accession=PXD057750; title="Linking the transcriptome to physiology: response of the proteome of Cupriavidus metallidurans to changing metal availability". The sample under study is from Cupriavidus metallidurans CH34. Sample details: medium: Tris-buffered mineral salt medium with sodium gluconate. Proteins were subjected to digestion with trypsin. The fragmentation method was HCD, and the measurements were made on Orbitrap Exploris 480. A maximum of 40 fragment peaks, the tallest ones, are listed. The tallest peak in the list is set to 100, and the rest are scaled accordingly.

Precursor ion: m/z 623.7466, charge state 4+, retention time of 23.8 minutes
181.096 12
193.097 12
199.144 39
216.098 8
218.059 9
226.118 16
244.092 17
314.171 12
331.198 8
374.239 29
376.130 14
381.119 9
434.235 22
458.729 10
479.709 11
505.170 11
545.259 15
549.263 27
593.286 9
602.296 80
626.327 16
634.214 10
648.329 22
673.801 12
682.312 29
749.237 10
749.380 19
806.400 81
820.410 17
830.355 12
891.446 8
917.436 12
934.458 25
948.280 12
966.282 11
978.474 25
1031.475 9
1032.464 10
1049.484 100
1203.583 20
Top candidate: TGGC(cam)EEDC(cam)GYC(cam)PQSAH(cam)HDAGVK 85%
PTMs: carbamidomethylation on C4, carbamidomethylation on C8, carbamidomethylation on C11 and carbamidomethylation on H16 | Elemental formula: C98H146N32O39S3 | Precursor error: -0.6 ppm | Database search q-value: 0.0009 | From protein: Biotin synthase (bioB, Q1LS73) | Taxon: Cupriavidus metallidurans | Observed mass: 2490.957 Da | Order taken from the database: T1-G3, C8-G9, P12-Q13, H17-D18, A19-K22
Ion assignments: b3 (216.098) | internal GC(cam) (218.059) | internal PQ (226.118) | internal DAG (244.092) | y4 (374.239) | b4 (376.130) | internal C(cam)GY (381.119) | b5 (505.170) | y10-NH3^2+ (545.259) | y11-H2O^2+ (593.286) | y11^2+ (602.296) | y6 (626.327) | b6 (634.214) | y12-NH3^2+ (673.801) | y12^2+ (682.312) | b7 (749.237) | y7 (820.410) | y8 (891.446) | b9-H2O (948.280) | b9 (966.282) | y9 (978.474) | y11 (1203.583)